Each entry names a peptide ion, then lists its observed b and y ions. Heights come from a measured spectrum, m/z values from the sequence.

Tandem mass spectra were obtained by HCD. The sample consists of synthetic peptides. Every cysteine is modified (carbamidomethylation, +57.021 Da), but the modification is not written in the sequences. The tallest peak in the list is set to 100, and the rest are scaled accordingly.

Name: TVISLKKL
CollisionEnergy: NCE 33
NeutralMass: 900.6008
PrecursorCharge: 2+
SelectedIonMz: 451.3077
mzs: [132.102, 201.123, 260.197, 314.207, 351.250, 388.292, 400.784, 501.376, 588.408, 701.492]
intensities: [3, 100, 38, 9, 19, 28, 6, 12, 62, 94]
label: ["y(1)", "b(2)", "y(2)", "b(3)", "y(6)²⁺", "y(3)", "y(7)²⁺", "y(4)", "y(5)", "y(6)"]

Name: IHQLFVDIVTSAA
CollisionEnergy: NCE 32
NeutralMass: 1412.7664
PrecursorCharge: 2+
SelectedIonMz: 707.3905
mzs: [161.092, 248.124, 251.150, 349.172, 379.209, 427.232, 483.774, 492.293, 533.308, 583.832, 639.361, 738.430, 853.457, 966.541, 1065.609]
intensities: [27, 12, 22, 9, 21, 27, 26, 15, 8, 7, 22, 26, 100, 81, 20]
label: ["y(2)", "y(3)", "b(2)", "y(4)", "b(3)", "b(7)²⁺", "b(8)²⁺", "b(4)", "b(9)²⁺", "b(10)²⁺", "b(5)", "b(6)", "b(7)", "b(8)", "b(9)"]

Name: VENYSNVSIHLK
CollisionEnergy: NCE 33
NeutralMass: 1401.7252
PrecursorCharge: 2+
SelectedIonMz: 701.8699
mzs: [147.113, 229.118, 260.197, 343.161, 397.256, 506.225, 510.340, 530.793, 587.814, 597.372, 652.336, 696.440, 707.299, 806.368, 810.483, 897.515, 1060.579, 1143.543, 1174.621, 1303.664]
intensities: [15, 80, 19, 55, 71, 5, 17, 4, 6, 56, 2, 22, 4, 4, 36, 100, 33, 2, 41, 7]
label: ["y(1)", "b(2)", "y(2)", "b(3)", "y(3)", "b(4)", "y(4)", "y(9)²⁺", "y(10)²⁺", "y(5)", "y(11)²⁺", "y(6)", "b(6)", "b(7)", "y(7)", "y(8)", "y(9)", "b(10)", "y(10)", "y(11)"]

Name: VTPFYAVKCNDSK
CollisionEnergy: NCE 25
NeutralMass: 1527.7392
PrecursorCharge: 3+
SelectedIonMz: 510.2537
mzs: [147.113, 201.123, 234.145, 542.758, 616.292, 623.245, 664.819, 715.343, 751.340, 850.409, 921.446, 1084.509]
intensities: [1, 18, 8, 6, 5, 2, 100, 8, 2, 1, 3, 2]
label: ["y(1)", "b(2)", "y(2)", "y(9)²⁺", "y(10)²⁺", "y(5)", "y(11)²⁺", "y(12)²⁺", "y(6)", "y(7)", "y(8)", "y(9)"]

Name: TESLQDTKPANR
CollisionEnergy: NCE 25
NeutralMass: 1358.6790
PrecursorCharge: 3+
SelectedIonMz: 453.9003
mzs: [229.130, 231.098, 318.130, 343.701, 401.214, 457.252, 465.244, 521.786, 565.302, 585.347, 629.823, 686.394, 801.421, 929.480]
intensities: [2, 18, 2, 6, 2, 19, 9, 7, 100, 2, 13, 3, 4, 2]
label: ["y(4)²⁺", "b(2)", "b(3)", "y(6)²⁺", "y(7)²⁺", "y(4)", "y(8)²⁺", "y(9)²⁺", "y(10)²⁺", "y(5)", "y(11)²⁺", "y(6)", "y(7)", "y(8)"]

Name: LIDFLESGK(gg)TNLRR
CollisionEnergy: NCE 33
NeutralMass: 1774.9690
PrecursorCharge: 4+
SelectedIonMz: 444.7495
mzs: [175.119, 227.175, 330.201, 331.220, 342.202, 451.270, 479.781, 489.271, 523.297, 559.298, 587.818, 644.360, 717.894, 723.385, 775.408]
intensities: [12, 11, 7, 1, 18, 5, 17, 7, 99, 2, 100, 86, 22, 2, 24]
label: ["y(1)", "b(2)", "y(5)²⁺", "y(2)", "b(3)", "y(6)²⁺", "y(7)²⁺", "b(4)", "y(8)²⁺", "b(9)²⁺", "y(9)²⁺", "y(10)²⁺", "y(11)²⁺", "b(12)²⁺", "y(12)²⁺"]

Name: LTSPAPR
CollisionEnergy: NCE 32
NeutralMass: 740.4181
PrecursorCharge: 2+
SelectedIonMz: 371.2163
mzs: [175.119, 215.139, 220.634, 264.150, 272.172, 343.209, 440.262, 527.294, 628.341]
intensities: [43, 15, 38, 4, 27, 22, 77, 100, 40]
label: ["y(1)", "b(2)", "y(4)²⁺", "y(5)²⁺", "y(2)", "y(3)", "y(4)", "y(5)", "y(6)"]

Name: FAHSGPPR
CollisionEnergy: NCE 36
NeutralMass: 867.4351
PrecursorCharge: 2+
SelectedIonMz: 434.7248
mzs: [175.119, 272.172, 325.672, 356.172, 361.191, 369.224, 426.246, 513.278, 650.337, 721.374]
intensities: [22, 9, 22, 8, 4, 8, 40, 100, 14, 3]
label: ["y(1)", "y(2)", "y(6)²⁺", "b(3)", "y(7)²⁺", "y(3)", "y(4)", "y(5)", "y(6)", "y(7)"]

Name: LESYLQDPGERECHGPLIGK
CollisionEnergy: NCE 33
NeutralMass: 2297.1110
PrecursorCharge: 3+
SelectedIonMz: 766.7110
mzs: [147.113, 204.134, 243.134, 317.218, 330.166, 493.229, 527.355, 584.377, 676.841, 721.436, 725.367, 782.880, 846.910, 881.466, 903.452, 984.983, 991.457, 1028.500, 1093.021, 1449.727]
intensities: [3, 9, 37, 8, 13, 3, 6, 11, 1, 2, 100, 8, 10, 1, 17, 7, 1, 24, 5, 6]
label: ["y(1)", "y(2)", "b(2)", "y(3)", "b(3)", "b(4)", "y(5)", "y(6)", "y(12)²⁺", "y(7)", "y(13)²⁺", "y(14)²⁺", "y(15)²⁺", "y(8)", "y(16)²⁺", "y(17)²⁺", "b(17)²⁺", "y(18)²⁺", "y(19)²⁺", "y(13)"]

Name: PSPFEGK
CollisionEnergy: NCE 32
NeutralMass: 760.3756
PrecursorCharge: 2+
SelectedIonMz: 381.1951
mzs: [147.113, 185.092, 204.134, 289.153, 333.177, 429.213, 480.245, 577.298, 664.330]
intensities: [13, 59, 48, 27, 47, 2, 43, 100, 54]
label: ["y(1)", "b(2)", "y(2)", "y(5)²⁺", "y(3)", "b(4)", "y(4)", "y(5)", "y(6)"]

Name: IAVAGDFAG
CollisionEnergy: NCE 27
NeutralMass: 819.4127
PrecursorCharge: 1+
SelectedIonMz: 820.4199
mzs: [185.128, 284.197, 294.145, 355.234, 412.255, 466.193, 527.282, 537.230, 636.299, 674.351, 745.388]
intensities: [12, 30, 7, 25, 11, 20, 70, 65, 38, 86, 100]
label: ["b(2)", "b(3)", "y(3)", "b(4)", "b(5)", "y(5)", "b(6)", "y(6)", "y(7)", "b(7)", "b(8)"]

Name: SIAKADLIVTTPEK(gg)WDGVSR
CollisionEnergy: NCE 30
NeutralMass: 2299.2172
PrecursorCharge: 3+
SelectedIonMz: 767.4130
mzs: [175.119, 201.123, 262.151, 272.160, 350.205, 361.219, 400.255, 406.747, 418.241, 456.282, 471.293, 481.246, 506.806, 533.268, 545.767, 586.320, 594.294, 644.818, 695.341, 699.404, 719.347, 744.876, 801.418, 812.488, 911.556, 915.473, 950.992, 961.485, 1012.604, 1015.039, 1050.558, 1090.528, 1113.651, 1187.580, 1288.628, 1389.676, 1488.744]
intensities: [3, 13, 6, 3, 1, 1, 2, 3, 26, 3, 5, 4, 4, 13, 1, 6, 100, 15, 2, 30, 25, 2, 2, 44, 15, 1, 1, 14, 4, 3, 3, 9, 5, 65, 9, 11, 2]
label: ["y(1)", "b(2)", "y(2)", "b(3)", "b(7)²⁺", "y(3)", "b(4)", "b(8)²⁺", "y(4)", "b(9)²⁺", "b(5)", "y(7)²⁺", "b(10)²⁺", "y(5)", "y(8)²⁺", "b(6)", "y(9)²⁺", "y(10)²⁺", "y(11)²⁺", "b(7)", "y(6)", "y(12)²⁺", "y(13)²⁺", "b(8)", "b(9)", "y(15)²⁺", "y(16)²⁺", "y(7)", "b(10)", "y(17)²⁺", "y(18)²⁺", "y(8)", "b(11)", "y(9)", "y(10)", "y(11)", "y(12)"]